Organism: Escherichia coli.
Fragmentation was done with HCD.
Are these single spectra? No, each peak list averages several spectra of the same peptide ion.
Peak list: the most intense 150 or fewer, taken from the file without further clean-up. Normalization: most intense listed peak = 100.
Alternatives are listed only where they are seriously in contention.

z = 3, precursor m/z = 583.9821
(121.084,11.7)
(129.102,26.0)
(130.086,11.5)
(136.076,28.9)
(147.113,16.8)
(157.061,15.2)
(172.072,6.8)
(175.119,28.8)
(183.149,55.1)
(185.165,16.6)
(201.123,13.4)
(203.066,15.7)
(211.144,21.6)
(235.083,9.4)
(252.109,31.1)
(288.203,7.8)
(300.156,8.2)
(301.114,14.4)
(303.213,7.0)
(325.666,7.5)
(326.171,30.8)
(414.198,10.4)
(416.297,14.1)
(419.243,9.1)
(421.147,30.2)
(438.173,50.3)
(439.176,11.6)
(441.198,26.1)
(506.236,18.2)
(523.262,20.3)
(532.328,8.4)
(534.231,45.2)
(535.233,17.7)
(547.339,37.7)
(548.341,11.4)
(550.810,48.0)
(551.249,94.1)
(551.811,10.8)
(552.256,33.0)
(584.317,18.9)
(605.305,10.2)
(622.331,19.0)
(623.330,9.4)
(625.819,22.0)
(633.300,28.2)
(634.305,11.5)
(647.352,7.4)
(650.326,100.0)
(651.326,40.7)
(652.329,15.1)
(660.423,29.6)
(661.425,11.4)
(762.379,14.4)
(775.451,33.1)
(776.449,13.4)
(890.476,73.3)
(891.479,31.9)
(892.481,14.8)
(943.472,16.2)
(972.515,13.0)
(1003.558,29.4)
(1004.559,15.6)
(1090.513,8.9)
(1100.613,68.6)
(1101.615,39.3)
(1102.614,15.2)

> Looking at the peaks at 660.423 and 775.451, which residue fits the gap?
The step is 115.028; aspartate (D) has residue mass 115.027 and matches it.

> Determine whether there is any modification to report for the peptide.
None.

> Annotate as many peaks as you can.
y1-H2O 129.102 | y1-NH3 130.086 | y1 147.113 | int NG 172.072 | int PL-CO 183.149 | int PL 211.144 | b2-NH3 235.083 | b2 252.109 | int GEI 300.156 | int NGE 301.114 | y2 303.213 | b6 2+ 325.666 | int PLD 326.171 | int NGEI 414.198 | y3 416.297 | b4-NH3 421.147 | b4 438.173 | b4 M+1 439.176 | int PLDD 441.198 | b5-NH3 534.231 | b5-NH3 M+1 535.233 | y4 547.339 | y4 M+1 548.341 | y9 2+ 550.810 | a6 622.331 | a6 M+1 623.330 | b6-NH3 633.300 | b6-NH3 M+1 634.305 | b6 650.326 | b6 M+1 651.326 | b6 M+2 652.329 | y5 660.423 | y5 M+1 661.425 | y6 775.451 | y6 M+1 776.449 | y7 890.476 | y7 M+1 891.479 | y7 M+2 892.481 | y8 1003.558 | y8 M+1 1004.559 | b10 1090.513 | y9 1100.613 | y9 M+1 1101.615 | y9 M+2 1102.614

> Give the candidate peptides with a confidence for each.
1. HNGEIVPLDDIMLRK 99%

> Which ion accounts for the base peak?
The peak at m/z 650.326 belongs to b6, i.e. the first 6 residues (HNGEIV), charge 1+.